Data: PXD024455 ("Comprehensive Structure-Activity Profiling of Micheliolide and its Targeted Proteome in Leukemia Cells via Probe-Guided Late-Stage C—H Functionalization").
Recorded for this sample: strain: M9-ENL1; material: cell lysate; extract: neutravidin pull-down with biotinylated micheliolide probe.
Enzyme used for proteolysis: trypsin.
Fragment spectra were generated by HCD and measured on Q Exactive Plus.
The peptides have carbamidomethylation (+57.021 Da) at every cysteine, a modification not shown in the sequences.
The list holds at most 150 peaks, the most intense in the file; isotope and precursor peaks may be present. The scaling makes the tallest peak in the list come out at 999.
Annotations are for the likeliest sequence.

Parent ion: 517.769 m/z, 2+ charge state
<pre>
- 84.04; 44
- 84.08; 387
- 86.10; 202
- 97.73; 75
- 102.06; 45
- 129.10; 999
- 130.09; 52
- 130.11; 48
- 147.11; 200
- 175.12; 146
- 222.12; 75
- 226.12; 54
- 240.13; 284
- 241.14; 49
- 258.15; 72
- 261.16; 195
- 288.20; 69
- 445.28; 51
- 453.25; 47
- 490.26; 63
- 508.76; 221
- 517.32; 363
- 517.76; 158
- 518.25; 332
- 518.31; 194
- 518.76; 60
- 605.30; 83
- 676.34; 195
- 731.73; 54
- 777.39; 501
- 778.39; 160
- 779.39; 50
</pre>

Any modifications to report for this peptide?
No, nothing to report.

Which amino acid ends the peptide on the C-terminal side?
Lysine, K.

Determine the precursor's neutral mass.
1033.523 Da, found by subtracting 1.00728 from the m/z and multiplying the difference by 2.

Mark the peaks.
{"129.10": "y1-H2O", "777.39": "y7", "84.08": "K-NH3 immonium", "240.13": "b2-H2O", "508.76": "p-H2O++", "86.10": "L/I immonium", "147.11": "y1", "261.16": "y2", "676.34": "y6", "778.39": "y7 isotope", "517.76": "p++", "605.30": "y5", "258.15": "b2", "130.09": "y1-NH3", "445.28": "y4", "779.39": "y7 2nd isotope", "241.14": "b2-H2O isotope", "130.11": "y1-H2O isotope", "453.25": "y8++", "102.06": "a1", "84.04": "E-H2O immonium"}

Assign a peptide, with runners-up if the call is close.
EKTACAINK (prob. 0.99)

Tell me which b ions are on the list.
b2.

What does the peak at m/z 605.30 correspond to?
Peak at m/z 605.30, assigned y5: the last 5 residues (CAINK), charge 1+.

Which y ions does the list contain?
y1, y2, y4, y5, y6, y7 and y8.